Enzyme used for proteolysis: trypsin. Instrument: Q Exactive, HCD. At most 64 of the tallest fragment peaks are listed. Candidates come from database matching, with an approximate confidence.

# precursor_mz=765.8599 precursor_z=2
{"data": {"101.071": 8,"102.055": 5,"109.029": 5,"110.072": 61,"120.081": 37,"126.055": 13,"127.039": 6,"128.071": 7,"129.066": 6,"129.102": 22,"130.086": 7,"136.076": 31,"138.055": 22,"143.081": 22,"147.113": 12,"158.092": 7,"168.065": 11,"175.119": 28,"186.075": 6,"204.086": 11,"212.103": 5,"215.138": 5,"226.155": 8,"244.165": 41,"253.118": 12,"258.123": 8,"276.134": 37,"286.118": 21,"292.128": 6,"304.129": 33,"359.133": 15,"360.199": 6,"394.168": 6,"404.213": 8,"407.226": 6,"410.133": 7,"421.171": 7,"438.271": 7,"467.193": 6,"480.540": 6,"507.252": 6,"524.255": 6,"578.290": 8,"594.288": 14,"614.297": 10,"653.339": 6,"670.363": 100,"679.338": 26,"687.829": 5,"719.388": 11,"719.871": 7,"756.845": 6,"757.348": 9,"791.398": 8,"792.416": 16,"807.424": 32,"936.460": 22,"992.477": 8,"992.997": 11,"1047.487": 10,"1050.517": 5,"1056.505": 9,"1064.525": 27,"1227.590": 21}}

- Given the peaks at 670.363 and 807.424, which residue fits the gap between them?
  Between the peaks lies a gap of 137.061, matching histidine (H), for which the residue mass is 137.059.

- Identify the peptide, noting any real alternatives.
  (+42.01)-NFYQEHPNVANR
Confidence: fairly confident, 85%
Not ruled out: nothing close

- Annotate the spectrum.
  175.119 = y1, 360.199 = y3, 670.363 = y6, 807.424 = y7, 404.213 = y7++, 936.460 = y8, 1064.525 = y9, 1227.590 = y10, 614.297 = y10++, 687.829 = y11++, 304.129 = b2, 467.193 = b3, 158.092 = y1-NH3, 653.339 = y6-NH3, 1047.487 = y9-NH3, 524.255 = y9-NH3++, 286.118 = b2-H2O, 129.066 = a1, 276.134 = a2, 756.845 = precursor-H2O++, 757.348 = precursor-NH3++, 212.103 = int PN, 292.128 = int YQ, 421.171 = int YQE, 101.071 = immonium Q, 102.055 = immonium E, 110.072 = immonium H, 120.081 = immonium F, 136.076 = immonium Y